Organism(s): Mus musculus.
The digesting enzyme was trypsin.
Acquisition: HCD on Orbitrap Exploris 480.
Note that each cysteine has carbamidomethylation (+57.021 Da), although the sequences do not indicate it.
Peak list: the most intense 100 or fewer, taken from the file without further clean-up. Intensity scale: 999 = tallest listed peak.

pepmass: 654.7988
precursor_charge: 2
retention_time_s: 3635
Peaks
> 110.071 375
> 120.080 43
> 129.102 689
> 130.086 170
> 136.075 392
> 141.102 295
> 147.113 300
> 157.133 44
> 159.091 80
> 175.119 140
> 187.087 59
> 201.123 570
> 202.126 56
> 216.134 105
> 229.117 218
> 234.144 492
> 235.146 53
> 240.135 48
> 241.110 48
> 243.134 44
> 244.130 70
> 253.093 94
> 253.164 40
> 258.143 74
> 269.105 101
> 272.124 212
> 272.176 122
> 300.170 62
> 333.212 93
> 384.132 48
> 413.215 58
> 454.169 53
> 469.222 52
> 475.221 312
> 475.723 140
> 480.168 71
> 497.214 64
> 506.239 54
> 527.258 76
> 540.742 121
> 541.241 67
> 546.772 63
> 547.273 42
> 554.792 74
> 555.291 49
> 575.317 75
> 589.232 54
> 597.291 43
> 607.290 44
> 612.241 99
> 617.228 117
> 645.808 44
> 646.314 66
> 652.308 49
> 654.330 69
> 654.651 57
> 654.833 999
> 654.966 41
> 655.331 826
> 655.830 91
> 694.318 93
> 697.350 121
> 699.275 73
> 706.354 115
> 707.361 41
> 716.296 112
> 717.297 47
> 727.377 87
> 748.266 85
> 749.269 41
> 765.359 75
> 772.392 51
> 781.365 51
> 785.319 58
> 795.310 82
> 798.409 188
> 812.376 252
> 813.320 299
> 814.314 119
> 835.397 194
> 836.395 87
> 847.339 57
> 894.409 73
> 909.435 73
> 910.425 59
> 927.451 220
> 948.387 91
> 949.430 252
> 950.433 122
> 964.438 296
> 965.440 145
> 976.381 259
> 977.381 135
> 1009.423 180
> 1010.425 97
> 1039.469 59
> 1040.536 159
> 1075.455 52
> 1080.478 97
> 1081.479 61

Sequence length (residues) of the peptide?
Length: 11 residues.

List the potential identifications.
DIMHDSNYVSK
Posterior probability: 99%

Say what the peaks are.
y1-H2O = 129.102 | a2 = 201.123 | y2 = 234.144 | imm Y = 136.075 | imm H = 110.071 | y8²⁺ = 475.221 | y1 = 147.113 | b7 = 813.320 | b8 = 976.381 | y7 = 812.376 | y8 = 949.430 | b2 = 229.117 | y1-NH3 = 130.086 | y8²⁺ 13C = 475.723 | b8 13C = 977.381 | y8 13C = 950.433 | y6 = 697.350 | y9²⁺ = 540.742 | y2-H2O = 216.134 | int(MH) = 269.105 | b5 = 612.241 | y9 = 1080.478 | int(HD) = 253.093 | y3 = 333.212 | a8 = 948.387 | b7-H2O = 795.310 | b6 = 699.275 | int(DSNY) = 480.168 | y9²⁺ 13C = 541.241 | b4 = 497.214 | y9 13C = 1081.479 | a7 = 785.319 | a2 13C = 202.126 | int(HDSN) = 454.169 | y2 13C = 235.146 | a4 = 469.222 | b9 = 1075.455 | int(MHD) = 384.132 | int(MH-CO) = 241.110